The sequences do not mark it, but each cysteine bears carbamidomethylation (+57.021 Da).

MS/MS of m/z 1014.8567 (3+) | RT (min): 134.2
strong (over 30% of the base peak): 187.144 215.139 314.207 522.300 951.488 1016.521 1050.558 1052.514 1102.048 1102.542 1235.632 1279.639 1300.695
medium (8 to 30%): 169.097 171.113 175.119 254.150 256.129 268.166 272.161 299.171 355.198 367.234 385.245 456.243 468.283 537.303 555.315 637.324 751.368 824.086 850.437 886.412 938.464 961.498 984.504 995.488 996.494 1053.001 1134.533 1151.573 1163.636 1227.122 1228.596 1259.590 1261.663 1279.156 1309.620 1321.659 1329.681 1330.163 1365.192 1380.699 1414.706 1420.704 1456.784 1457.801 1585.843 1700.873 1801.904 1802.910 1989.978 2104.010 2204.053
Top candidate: TLVATSPAVVNGMTDEGVHIVTVNDYLAR
ID confidence: 0.99
Mods: none; Intensity explained: 74%; Bond coverage: 22 of 28; Residues the ladder does not order: T1-L2, P7-A8, G12-M13, G17-V18, Y26-A28
Fragment matches:
- internal PA, 169.097
- internal VA, 171.113
- y_1, 175.119
- a_2, 187.144
- b_2, 215.139
- internal VAT-H2O, 254.150
- internal SPA, 256.129
- internal PAV, 268.166
- internal VAT, 272.161
- b_3, 314.207
- internal SPAV, 355.198
- b_4-H2O, 367.234
- b_4, 385.245
- b_5-H2O, 468.283
- y_4, 522.300
- b_6-H2O, 555.315
- y_5, 637.324
- y_6, 751.368
- y_7, 850.437
- y_8, 951.488
- y_18^2+, 995.488
- y_9, 1050.558
- y_19^2+, 1052.514
- y_20^2+, 1102.048
- y_20^2+ iso1, 1102.542
- y_21^2+, 1151.573
- y_10, 1163.636
- y_23-NH3^2+, 1227.122
- y_23^2+, 1235.632
- y_24^2+, 1279.156
- y_11, 1300.695
- y_25^2+, 1329.681
- y_26^2+, 1365.192
- y_27^2+, 1414.706
- y_13, 1456.784
- y_14, 1585.843
- y_15, 1700.873
- y_16, 1801.904
- y_16 iso1, 1802.910
- y_18, 1989.978
- y_19, 2104.010

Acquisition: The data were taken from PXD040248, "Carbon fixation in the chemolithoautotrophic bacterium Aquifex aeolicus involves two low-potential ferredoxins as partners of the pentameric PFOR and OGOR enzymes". Sample source (organism): Aquifex aeolicus. The sample: strain: VF5; material: cells; medium: SME mineral medium with thiosulfate under H2/CO2; time: late exponential phase; extract: total protein extract (5% SDS), S-Trap digestion. The proteins underwent trypsin digestion. For these measurements the instrument was Q Exactive and fragmentation was done by HCD.